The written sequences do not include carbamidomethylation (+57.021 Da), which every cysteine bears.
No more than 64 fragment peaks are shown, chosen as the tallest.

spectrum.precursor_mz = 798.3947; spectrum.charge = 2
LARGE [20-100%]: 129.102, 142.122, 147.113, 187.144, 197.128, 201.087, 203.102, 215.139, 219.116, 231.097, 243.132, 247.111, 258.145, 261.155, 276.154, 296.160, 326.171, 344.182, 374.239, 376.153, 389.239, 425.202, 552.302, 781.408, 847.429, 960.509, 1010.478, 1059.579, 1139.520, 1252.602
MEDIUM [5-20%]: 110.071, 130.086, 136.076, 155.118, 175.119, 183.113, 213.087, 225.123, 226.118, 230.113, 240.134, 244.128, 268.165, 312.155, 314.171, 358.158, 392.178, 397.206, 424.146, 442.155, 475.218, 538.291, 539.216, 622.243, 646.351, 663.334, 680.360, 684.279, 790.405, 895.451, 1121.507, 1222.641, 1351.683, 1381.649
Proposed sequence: ITELEN(deam)NTQYLEK (confident, 98%)
Chemical formula: C69H110N16O27; Theoretical neutral mass: 1594.7726 Da; Intensity explained: 55%; Bond coverage: 11 of 12
Fragment matches: 197.128 is b2-H2O; 326.171 is b3-H2O; 215.139 is b2; 187.144 is a2; 231.097 is TE internal; 129.102 is y1-H2O; 1139.520 is y9; 552.302 is y4; 147.113 is y1; 1010.478 is y8; 344.182 is b3; 276.154 is y2; 389.239 is y3; 258.145 is y2-H2O; 243.132 is EL internal; 1252.602 is y10; 203.102 is TE-CO internal; 781.408 is y6; 895.451 is y7; 130.086 is y1-NH3; 213.087 is TE-H2O internal; 1121.507 is y9-H2O; 136.076 is immonium Y; 225.123 is EL-H2O internal; 680.360 is y5; 1381.649 is y11; 663.334 is y5-NH3; 230.113 is TQ internal; 358.158 is LEN(deam) internal

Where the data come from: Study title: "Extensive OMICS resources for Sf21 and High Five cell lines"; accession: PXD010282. Species listed for the study: Spodoptera frugiperda and Trichoplusia ni. Sample conditions: strain: Sf21; material: cells; extract: tryptic peptides, high pH reversed-phase prefractionated; method: MaxQuant Andromeda peak list, HCD FTMS. Digestion enzyme: trypsin. Multiply charged fragments may be listed at their singly charged m/z, since the data were charge-deconvoluted.